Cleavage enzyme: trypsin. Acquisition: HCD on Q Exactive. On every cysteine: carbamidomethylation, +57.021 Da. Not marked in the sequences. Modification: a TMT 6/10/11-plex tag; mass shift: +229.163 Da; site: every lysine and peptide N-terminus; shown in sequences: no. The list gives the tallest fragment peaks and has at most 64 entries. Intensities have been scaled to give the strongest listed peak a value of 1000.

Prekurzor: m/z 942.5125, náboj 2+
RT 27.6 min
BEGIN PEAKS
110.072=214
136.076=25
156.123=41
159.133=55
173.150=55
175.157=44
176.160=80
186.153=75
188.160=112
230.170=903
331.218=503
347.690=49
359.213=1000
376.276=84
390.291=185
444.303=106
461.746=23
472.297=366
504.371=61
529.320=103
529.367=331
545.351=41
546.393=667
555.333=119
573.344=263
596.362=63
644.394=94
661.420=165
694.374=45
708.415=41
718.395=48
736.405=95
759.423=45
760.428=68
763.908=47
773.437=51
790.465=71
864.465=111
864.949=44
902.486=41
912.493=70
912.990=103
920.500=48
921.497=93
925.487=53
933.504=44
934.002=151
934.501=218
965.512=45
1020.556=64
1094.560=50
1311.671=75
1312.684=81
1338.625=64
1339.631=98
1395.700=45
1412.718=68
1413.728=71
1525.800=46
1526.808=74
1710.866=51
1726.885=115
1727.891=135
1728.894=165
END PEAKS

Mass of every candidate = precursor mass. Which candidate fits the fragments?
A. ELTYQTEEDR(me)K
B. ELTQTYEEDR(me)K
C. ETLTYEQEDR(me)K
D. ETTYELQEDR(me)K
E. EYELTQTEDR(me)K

Candidate A.

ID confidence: probable
Peak assignments: 136.076 = imm(Y); 230.170 = cleaved tag; 331.218 = a1; 359.213 = b1; 376.276 = y1; 444.303 = a2; 472.297 = b2; 529.367 = y2-NH3; 545.351 = a3; 546.393 = y2; 555.333 = b3-H2O; 573.344 = b3; 644.394 = y3-NH3; 661.420 = y3; 708.415 = a4; 718.395 = b4-H2O; 736.405 = b4; 773.437 = y4-NH3; 790.465 = y4; 864.465 = b5; 902.486 = y5-NH3; 933.504 = precursor-H2O++; 934.002 = precursor-NH3++; 934.501 = precursor-NH3++ 13C; 965.512 = b6; 1020.556 = y6; 1094.560 = b7; 1311.671 = y8; 1312.684 = y8 13C; 1338.625 = b9; 1339.631 = b9 13C; 1395.700 = y9-NH3; 1412.718 = y9; 1413.728 = y9 13C; 1525.800 = y10; 1526.808 = y10 13C